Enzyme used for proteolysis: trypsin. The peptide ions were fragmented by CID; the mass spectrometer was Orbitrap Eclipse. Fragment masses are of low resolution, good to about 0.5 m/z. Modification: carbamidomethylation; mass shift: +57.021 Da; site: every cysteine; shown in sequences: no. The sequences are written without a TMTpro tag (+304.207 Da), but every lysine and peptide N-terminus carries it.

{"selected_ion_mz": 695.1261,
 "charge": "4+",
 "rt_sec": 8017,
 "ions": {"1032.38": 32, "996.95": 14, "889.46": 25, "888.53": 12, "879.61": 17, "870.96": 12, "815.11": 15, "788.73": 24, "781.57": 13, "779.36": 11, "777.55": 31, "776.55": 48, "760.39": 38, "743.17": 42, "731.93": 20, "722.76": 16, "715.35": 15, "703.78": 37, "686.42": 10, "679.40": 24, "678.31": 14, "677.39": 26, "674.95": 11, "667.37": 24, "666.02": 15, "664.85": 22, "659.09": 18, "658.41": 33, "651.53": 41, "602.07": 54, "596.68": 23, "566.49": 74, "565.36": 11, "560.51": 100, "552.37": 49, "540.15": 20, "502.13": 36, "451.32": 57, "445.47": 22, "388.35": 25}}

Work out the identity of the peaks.
* 451.32 = y1+
* 552.37 = y2+
* 658.41 = b9++
* 674.95 = y9++
* 715.35 = y3+
* 731.93 = y10++
* 776.55 = b4+
* 788.73 = y11++
* 815.11 = y12-H2O++
* 879.61 = y13-H2O++
* 888.53 = y13++
* 889.46 = b5+
* 996.95 = b15++
* 1032.38 = b16++

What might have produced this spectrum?
1) ITEQLIEAINNGDFEAYTK [almost certain]

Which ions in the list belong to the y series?
y1, y2, y3, y9, y10, y11 and y13.

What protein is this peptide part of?
Calcium/calmodulin-dependent protein kinase type II subunit gamma (Camk2g, Q923T9), residues 404 to 422.

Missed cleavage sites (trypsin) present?
No.